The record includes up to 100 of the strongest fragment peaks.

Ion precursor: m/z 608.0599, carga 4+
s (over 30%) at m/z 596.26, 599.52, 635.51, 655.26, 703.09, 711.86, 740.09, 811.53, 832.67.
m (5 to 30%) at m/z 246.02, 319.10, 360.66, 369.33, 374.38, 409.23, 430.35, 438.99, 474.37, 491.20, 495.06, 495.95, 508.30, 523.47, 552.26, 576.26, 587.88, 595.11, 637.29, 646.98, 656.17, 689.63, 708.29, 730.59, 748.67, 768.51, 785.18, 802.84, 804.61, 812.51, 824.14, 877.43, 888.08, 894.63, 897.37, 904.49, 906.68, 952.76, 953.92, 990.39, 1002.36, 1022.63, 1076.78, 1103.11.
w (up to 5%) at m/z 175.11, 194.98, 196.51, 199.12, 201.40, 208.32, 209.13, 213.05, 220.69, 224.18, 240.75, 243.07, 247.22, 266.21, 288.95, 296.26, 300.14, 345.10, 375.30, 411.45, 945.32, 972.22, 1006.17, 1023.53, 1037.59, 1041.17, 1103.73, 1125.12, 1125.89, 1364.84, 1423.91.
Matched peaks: 175.11 -> y1 | 246.02 -> y2 | 409.23 -> y3 | 523.47 -> y4 | 637.29 -> y5 | 319.10 -> y5^2 | 708.29 -> y6 | 576.26 -> y10^2 | 655.26 -> y12^2 | 711.86 -> y13^2 | 832.67 -> y15^2 | 952.76 -> y17^2 | 635.51 -> y17^3 | 224.18 -> b2-H2O | 508.30 -> b4-H2O | 990.39 -> b8-NH3 | 888.08 -> b16-H2O^2 | 768.51 -> y14^2 or b13^2
Top candidate: QLFHPE[+14.0157]QLITGKEDAANNYAR
Probability: 0.85
Alternatives: none of these 0.15
Modifications: methylation on E6
Chemical formula: C107H165N31O34
Monoisotopic mass: 2428.2135 Da
Error: -1.2 ppm
Share of listed intensity explained: 37%
Backbone bonds with an ion: 11 of 20

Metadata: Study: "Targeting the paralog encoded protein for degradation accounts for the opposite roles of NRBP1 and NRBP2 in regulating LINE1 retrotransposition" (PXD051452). The origin of the sample is Homo sapiens. The study asks how the paralogous pseudokinases NRBP1 and NRBP2 regulate LINE1 retrotransposition. Endogenous NRBP1/2 was immunoprecipitated from MCF-7 cells with an antibody recognising both proteins and compared with a normal rabbit IgG control, in three replicates, to define the interactome. Sample conditions: strain: MCF-7; material: cells; extract: immunoprecipitate, in-gel trypsin digest. The digest was prepared with trypsin. The fragment scans are low resolution (about ±0.5 m/z).